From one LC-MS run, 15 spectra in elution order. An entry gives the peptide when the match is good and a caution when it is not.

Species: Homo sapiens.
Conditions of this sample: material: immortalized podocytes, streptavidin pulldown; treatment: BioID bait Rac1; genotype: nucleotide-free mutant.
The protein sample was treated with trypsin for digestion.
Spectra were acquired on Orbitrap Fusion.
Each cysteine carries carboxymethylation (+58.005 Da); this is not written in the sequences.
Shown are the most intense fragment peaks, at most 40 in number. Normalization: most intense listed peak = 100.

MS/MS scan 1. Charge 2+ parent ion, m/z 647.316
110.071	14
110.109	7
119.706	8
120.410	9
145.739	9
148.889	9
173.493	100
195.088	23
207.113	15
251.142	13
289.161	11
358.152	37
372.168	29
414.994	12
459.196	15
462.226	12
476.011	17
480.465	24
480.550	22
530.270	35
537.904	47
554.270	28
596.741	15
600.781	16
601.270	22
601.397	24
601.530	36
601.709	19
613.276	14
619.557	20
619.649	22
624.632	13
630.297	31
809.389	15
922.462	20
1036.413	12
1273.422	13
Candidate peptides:
#1 AYHLQKSTCGK, probability 90%
Peak labels: y9^2 = 530.27, b3 = 372.17, y8 = 922.46, y7 = 809.39, a2 = 207.11, imm H = 110.07

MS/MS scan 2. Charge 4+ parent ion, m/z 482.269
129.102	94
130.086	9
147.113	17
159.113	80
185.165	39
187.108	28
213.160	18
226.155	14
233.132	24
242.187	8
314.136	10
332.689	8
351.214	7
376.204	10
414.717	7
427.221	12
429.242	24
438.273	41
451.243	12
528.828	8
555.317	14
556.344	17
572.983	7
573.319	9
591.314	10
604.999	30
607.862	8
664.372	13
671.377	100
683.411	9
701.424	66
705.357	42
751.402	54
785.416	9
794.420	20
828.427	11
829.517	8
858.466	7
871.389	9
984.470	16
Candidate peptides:
#1 LPKEEDSANLKPSELKK, probability 99%
Peak labels: y1-H2O = 129.10, y6 = 701.42, y16^3 = 605.00, y14^2 = 794.42, y1 = 147.11, b9 = 984.47, internal PSELK = 555.32, internal PSEL = 427.22, internal PSE = 314.14, y1-NH3 = 130.09, y6-H2O = 683.41, y14-H2O^2 = 785.42, y11^2 = 607.86, y7 = 829.52, y9^2 = 528.83, y15^2 = 858.47, y6^2 = 351.21

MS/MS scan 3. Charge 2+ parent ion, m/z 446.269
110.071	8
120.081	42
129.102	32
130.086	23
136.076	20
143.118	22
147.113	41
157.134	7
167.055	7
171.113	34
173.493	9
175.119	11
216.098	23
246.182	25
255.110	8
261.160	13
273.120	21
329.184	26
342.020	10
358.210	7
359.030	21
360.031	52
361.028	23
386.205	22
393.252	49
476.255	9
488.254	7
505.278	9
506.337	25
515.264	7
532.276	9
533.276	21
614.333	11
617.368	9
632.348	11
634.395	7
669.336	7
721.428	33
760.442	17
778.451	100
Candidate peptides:
#1 LGSQIFVK, probability 99%
Peak labels: y7 = 778.45, y3 = 393.25, imm F = 120.08, y1 = 147.11, b2 = 171.11, y6 = 721.43, y1-H2O = 129.10, internal SQI = 329.18, y4 = 506.34, y2 = 246.18, y1-NH3 = 130.09, internal SQ = 216.10, b4 = 386.21, a2 = 143.12, internal GSQ = 273.12, y7-H2O = 760.44, internal IF = 261.16, y5-NH3 = 617.37, internal SQIF = 476.26, internal GSQ-H2O = 255.11, y5 = 634.40, a4 = 358.21

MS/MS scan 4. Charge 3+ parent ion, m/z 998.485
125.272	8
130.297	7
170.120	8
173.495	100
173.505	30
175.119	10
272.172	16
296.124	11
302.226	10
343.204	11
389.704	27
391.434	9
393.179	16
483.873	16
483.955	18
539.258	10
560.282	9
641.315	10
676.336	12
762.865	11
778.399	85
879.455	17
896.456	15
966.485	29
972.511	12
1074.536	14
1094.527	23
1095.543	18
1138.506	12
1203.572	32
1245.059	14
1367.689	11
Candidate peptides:
#1 (-17.03)-QSPPLPGREEEPGLGDSGIQSTPGSGHAPR, probability 90%
Peak labels: y8 = 778.40, b11 = 1203.57, y10 = 966.49, y8^2 = 389.70, y11 = 1094.53, y9 = 879.46, y2 = 272.17, b4 = 393.18, b10 = 1074.54, y14^2 = 676.34, b3 = 296.12, y3 = 343.20, y11-NH3^2 = 539.26, y1 = 175.12

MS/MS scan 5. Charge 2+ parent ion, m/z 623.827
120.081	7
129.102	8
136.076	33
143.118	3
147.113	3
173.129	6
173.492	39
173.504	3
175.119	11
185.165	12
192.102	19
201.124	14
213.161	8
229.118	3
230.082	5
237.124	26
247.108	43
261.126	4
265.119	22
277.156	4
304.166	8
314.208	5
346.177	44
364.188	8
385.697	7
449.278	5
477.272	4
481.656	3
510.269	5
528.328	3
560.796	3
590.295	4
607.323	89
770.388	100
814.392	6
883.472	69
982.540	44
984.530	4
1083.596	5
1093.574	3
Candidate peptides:
#1 YTVIYPYTAR, probability 99%
Peak labels: y6 = 770.39, y5 = 607.32, y7 = 883.47, b3-H2O = 346.18, y8 = 982.54, b2-H2O = 247.11, imm Y = 136.08, a2 = 237.12, b2 = 265.12, internal TV = 201.12, internal VI-CO = 185.17, y1 = 175.12, y5^2 = 304.17, internal VI = 213.16, b3 = 364.19, y6^2 = 385.70, internal TV-CO = 173.13, y9 = 1083.60, internal TVI = 314.21, y4 = 510.27, a4 = 449.28, y5-NH3 = 590.30, internal YP = 261.13, b4 = 477.27, internal IY = 277.16

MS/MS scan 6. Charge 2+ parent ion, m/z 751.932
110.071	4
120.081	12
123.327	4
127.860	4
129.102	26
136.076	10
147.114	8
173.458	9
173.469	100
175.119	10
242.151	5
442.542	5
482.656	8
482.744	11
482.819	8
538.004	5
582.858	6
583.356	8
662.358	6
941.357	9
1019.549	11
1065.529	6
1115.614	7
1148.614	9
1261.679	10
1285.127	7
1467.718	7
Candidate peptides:
#1 KLLEFDQLQLQK, probability 90%
Peak labels: y1-H2O = 129.10, imm F = 120.08, y8 = 1019.55, y10 = 1261.68, y9 = 1148.61, y1 = 147.11, b9 = 1115.61

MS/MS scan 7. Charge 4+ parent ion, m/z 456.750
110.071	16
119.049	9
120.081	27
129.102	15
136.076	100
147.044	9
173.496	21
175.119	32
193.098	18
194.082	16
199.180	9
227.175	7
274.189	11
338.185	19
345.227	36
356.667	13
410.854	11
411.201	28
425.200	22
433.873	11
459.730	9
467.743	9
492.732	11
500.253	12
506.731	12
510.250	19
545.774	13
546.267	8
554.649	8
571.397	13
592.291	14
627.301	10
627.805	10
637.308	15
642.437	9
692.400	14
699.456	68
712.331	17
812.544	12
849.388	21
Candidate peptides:
#1 YPDIRDDHIGALLAVR, probability 90%
Peak labels: imm Y = 136.08, y7 = 699.46, y3 = 345.23, y1 = 175.12, internal PDIRDD = 712.33, imm H = 110.07, y5 = 571.40, internal DIRD = 500.25, y8 = 812.54, b8^2 = 506.73, y2 = 274.19, b11^2 13C = 627.81, b11^2 = 627.30, internal LL-CO = 199.18, y6 = 642.44, internal LL = 227.18

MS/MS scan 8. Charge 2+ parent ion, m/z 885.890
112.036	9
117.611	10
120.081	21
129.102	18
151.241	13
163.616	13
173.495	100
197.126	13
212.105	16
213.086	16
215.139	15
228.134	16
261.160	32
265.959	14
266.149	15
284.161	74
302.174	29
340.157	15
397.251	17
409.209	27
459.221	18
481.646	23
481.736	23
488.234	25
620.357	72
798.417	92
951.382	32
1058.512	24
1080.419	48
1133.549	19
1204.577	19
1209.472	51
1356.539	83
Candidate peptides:
#1 LSTIFEECDEELER, probability 90%
Peak labels: y10 = 1356.54, b3-H2O = 284.16, y9 = 1209.47, y8 = 1080.42, y7 = 951.38, b3 = 302.17, imm F = 120.08, b4-H2O = 397.25

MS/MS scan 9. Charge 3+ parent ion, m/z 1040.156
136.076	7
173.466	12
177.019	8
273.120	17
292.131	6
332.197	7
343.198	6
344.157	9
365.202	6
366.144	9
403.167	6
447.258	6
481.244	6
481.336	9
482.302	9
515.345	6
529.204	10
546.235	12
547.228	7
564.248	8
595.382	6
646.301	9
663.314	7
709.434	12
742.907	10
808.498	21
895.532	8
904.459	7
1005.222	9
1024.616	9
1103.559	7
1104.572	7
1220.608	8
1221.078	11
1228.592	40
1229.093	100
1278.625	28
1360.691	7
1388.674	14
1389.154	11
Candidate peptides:
#1 SGQAGYVPCNILGEARPEDAGAPFEQAGQK, probability 60%
#2 other, probability 40%
Peak labels: y23^2 13C = 1229.09, y23^2 = 1228.59, b3 = 273.12, b6-H2O = 546.24, b24-H2O^2 = 1221.08, b7-NH3 = 646.30, b4 = 344.16, b6 = 564.25, y8 = 904.46, b6-NH3 = 547.23, y3 = 332.20, y11 13C = 1104.57, b7 = 663.31, y11 = 1103.56, imm Y = 136.08, internal AGY = 292.13

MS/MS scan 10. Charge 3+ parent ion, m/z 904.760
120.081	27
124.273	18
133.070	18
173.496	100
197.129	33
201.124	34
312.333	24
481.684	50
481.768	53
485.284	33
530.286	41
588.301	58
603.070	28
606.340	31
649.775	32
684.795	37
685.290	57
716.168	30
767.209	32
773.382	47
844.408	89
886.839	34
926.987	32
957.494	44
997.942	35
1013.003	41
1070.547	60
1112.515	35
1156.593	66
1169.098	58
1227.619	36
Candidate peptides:
#1 AGSCPVDGDGPVTTAVAGAALAQDAFHR, probability 90%
Peak labels: y7 = 844.41, y11 = 1156.59, y6 = 773.38, y8 = 957.49, y21^2 = 1013.00, y4 = 530.29, y12 = 1227.62, y19^2 = 926.99, imm F = 120.08

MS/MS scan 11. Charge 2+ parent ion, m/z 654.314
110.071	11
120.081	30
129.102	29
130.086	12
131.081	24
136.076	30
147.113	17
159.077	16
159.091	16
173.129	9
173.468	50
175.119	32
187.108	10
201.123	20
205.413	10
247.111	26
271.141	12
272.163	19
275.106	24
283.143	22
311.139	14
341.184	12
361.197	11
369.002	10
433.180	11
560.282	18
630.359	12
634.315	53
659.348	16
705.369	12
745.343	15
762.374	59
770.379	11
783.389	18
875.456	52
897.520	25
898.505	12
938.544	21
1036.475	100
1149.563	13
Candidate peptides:
#1 SAICIQSWWR, probability 99%
Peak labels: y7 = 1036.48, y5 = 762.37, y4 = 634.32, y6 = 875.46, y1 = 175.12, internal IC-CO = 247.11, internal IC = 275.11, a2 = 131.08, b3 = 272.16, imm W = 159.09, b2 = 159.08, y5-NH3 = 745.34, y8 = 1149.56, y2 = 361.20, b4 = 433.18

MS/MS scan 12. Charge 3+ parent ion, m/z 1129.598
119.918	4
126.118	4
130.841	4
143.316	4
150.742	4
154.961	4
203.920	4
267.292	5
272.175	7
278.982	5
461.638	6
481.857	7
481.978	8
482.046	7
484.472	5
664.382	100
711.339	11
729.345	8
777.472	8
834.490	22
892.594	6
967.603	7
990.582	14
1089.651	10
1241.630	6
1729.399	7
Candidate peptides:
#1 LEDQAATPTGLGSLTPSAAGSTASLVGVGLPPPTPR, probability 60%
#2 other, probability 40%
Peak labels: y6 = 664.38, y8 = 834.49, y10 = 990.58, b7-H2O = 711.34, y11 = 1089.65, b7 = 729.35, y7 = 777.47, y2 = 272.18, b13 = 1241.63

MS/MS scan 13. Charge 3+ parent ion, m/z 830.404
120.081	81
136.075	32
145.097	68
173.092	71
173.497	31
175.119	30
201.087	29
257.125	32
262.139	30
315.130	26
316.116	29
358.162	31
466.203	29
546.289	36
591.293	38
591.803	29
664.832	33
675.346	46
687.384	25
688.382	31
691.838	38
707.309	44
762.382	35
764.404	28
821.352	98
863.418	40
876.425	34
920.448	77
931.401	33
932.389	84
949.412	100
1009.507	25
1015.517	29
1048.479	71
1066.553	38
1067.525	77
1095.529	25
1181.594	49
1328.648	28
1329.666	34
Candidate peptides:
#1 TADQTSLHLVDFLVQNCGNLDK, probability 90%
Peak labels: y8 = 949.41, y7 = 821.35, y8-NH3 = 932.39, imm F = 120.08, b2 = 173.09, y9 = 1048.48, a2 = 145.10, b11 = 1181.59, y6 = 707.31, b11^2 = 591.29, b10 = 1066.55, y5 = 546.29, b14-NH3^2 = 762.38, y8-H2O = 931.40, b12^2 = 664.83, y2 = 262.14, y8-H2O^2 = 466.20, b12 = 1328.65, internal ADQ = 315.13

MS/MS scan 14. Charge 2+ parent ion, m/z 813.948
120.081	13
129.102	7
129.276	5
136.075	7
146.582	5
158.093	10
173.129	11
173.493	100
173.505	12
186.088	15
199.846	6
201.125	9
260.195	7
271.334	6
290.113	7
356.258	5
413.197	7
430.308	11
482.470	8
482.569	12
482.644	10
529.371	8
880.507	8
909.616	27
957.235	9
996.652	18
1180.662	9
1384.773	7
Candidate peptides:
#1 NAGNCLSPAVIVGLLK, probability 90%
Peak labels: y9 = 909.62, y10 = 996.65, b2 = 186.09, y4 = 430.31, a2 = 158.09, y5 = 529.37, y13 = 1384.77, y1-H2O = 129.10, y2 = 260.20, y3-NH3 = 356.26

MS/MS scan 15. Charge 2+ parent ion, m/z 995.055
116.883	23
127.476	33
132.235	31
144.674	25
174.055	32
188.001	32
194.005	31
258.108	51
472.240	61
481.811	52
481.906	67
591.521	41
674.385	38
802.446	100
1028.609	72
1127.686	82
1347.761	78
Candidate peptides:
#1 TIQEVAGYVLIALNTVER, probability 90%
Peak labels: y7 = 802.45, y10 = 1127.69, y12 = 1347.76, y9 = 1028.61, b4 = 472.24, internal QE = 258.11, y12^2 = 674.39